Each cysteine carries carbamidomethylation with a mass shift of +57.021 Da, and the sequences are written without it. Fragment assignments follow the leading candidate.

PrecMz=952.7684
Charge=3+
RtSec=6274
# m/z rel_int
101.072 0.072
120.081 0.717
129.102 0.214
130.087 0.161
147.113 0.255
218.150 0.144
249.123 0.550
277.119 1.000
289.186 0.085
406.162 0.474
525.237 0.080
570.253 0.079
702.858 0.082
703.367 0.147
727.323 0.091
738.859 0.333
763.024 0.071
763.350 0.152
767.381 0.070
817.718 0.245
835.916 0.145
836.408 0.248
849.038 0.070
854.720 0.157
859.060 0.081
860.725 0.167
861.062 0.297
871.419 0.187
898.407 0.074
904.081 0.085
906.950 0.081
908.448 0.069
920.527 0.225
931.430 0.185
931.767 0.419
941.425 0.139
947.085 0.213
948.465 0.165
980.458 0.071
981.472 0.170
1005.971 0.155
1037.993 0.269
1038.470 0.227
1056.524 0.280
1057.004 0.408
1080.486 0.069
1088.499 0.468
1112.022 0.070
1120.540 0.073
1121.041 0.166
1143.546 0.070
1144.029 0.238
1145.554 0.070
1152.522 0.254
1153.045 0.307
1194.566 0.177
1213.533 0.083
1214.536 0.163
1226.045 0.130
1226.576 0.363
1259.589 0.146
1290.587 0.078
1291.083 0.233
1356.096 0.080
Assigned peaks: {"147.113": "y(1) +K", "218.150": "y(2) +A", "289.186": "y(3) +A", "702.858": "y(12)^2", "767.381": "y(13)^2 +E", "835.916": "y(14)^2 +H", "871.419": "y(15)^2 +A", "906.950": "y(16)^2 +A", "980.458": "y(17)^2 +M(+15.99)", "1037.993": "y(18)^2 +D", "1088.499": "y(19)^2 +T", "1152.522": "y(20)^2 +Q", "817.718": "y(21)^3 +F", "1290.587": "y(22)^2 +E", "860.725": "y(22)^3", "277.119": "b(2) +FE", "406.162": "b(3) +E", "129.102": "y(1)-H2O", "130.087": "y(1)-NH3", "948.465": "y(17)-CH4SO^2", "1120.540": "y(20)-CH4SO^2", "1143.546": "y(20)-H2O^2", "1144.029": "y(20)-NH3^2", "249.123": "a(2)", "931.430": "parent-CH4SO^3", "947.085": "parent-NH3^3", "101.072": "immonium Q", "120.081": "immonium F", "861.062": "y(22)^3 isotope", "931.767": "parent-CH4SO^3 isotope", "1121.041": "y(20)-CH4SO^2 isotope", "1291.083": "y(22)^2 isotope"}
Candidate sequences:
* FEEFQTDM(+15.99)AAHEERVNEVNQFAAK | very high
Formula: C123H182N34O43S
Error: +0.5 ppm
Matched intensity: 61%
Source protein: Spectrin alpha chain, non-erythrocytic 1 (SPTAN1, Q13813)
Organism: Homo sapiens
Precursor neutral mass: 2855.283 Da

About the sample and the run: The material is from Homo sapiens. For digestion, trypsin was used. Dissociation method: HCD.